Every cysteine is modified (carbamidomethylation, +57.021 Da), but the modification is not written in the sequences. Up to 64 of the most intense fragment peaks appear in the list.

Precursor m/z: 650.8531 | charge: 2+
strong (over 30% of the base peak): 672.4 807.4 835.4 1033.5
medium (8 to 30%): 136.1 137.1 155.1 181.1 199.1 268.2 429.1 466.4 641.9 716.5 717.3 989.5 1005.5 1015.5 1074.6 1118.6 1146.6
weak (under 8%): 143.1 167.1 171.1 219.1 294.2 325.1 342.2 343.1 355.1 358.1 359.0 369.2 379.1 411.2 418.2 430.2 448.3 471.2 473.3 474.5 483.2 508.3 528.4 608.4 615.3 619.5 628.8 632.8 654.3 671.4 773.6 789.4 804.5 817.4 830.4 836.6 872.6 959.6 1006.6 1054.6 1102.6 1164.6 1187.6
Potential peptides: {"R[Label:13C(6)15N(4)]FDVSGYPTLK[Label:13C(6)15N(2)]": "possible, 50%", "R[Label:13C(6)15N(4)]FDVSGYPTIK[Label:13C(6)15N(2)]": "possible, 50%"}
Interpreted peaks (top candidate):
835.4,b7
807.4,a7
672.4,b6
1033.5,b9
466.4,y4
641.9,prec-H2O++
137.1,y1-H2O
1015.5,b9-H2O
1118.6,a10
429.1,b3
1005.5,a9
268.2,y2
1146.6,b10
155.1,y1
136.1,imm Y
448.3,y4-H2O
872.6,y8
836.6,b7 isotope
817.4,b7-H2O
615.3,b5
411.2,b3-H2O
654.3,b6-H2O
773.6,y7
369.2,y3
528.4,b4
430.2,b3 isotope

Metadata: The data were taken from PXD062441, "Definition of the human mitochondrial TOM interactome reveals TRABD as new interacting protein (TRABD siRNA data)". Sample origin: Homo sapiens. Experimental condition: strain: HEK293 Flp-In T-REx; material: whole cell lysate; medium: SILAC DMEM high glucose with 10% dialyzed FBS; time: 72 h after siRNA transfection; silac mix: TRABD siRNA versus non-targeting siRNA. The digesting enzyme was trypsin. For these measurements the instrument was Orbitrap Ascend and fragmentation was done by HCD. MS2 resolution: low (0.5 m/z tolerance).